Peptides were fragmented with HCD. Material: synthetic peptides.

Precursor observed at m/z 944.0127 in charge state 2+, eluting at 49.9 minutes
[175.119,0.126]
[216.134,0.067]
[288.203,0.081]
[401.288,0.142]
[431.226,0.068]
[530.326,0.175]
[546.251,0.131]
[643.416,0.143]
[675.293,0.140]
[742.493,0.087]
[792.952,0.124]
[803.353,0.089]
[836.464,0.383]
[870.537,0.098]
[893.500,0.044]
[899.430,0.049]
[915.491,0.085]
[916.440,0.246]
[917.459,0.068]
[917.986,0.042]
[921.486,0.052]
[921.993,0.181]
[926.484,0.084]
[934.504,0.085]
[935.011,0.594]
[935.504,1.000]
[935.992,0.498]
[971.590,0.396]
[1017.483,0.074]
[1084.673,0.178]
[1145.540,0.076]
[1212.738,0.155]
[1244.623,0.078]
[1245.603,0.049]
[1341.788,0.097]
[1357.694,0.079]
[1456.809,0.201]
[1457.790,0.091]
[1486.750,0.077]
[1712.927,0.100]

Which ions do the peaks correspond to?
175.119 is y_1; 288.203 is y_2; 401.288 is y_3; 530.326 is y_4; 643.416 is y_5; 742.493 is y_6; 870.537 is y_7; 971.590 is y_8; 1084.673 is y_9; 1212.738 is y_10; 1341.788 is y_11; 1456.809 is y_12; 792.952 is y_13^2; 836.464 is y_14^2; 893.500 is y_15^2; 431.226 is b_4; 546.251 is b_5; 675.293 is b_6; 803.353 is b_7; 916.440 is b_8; 1017.483 is b_9; 1145.540 is b_10; 1244.623 is b_11; 1357.694 is b_12; 1486.750 is b_13; 1712.927 is b_15; 935.011 is prec-18^2; 935.504 is prec-17^2; 216.134 is SK internal

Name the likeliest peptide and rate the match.
TNSKDEQITQVLELLR
Reliability: 0.99
Next best: none

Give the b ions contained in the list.
b4, b5, b6, b7, b8, b9, b10, b11, b12, b13 and b15.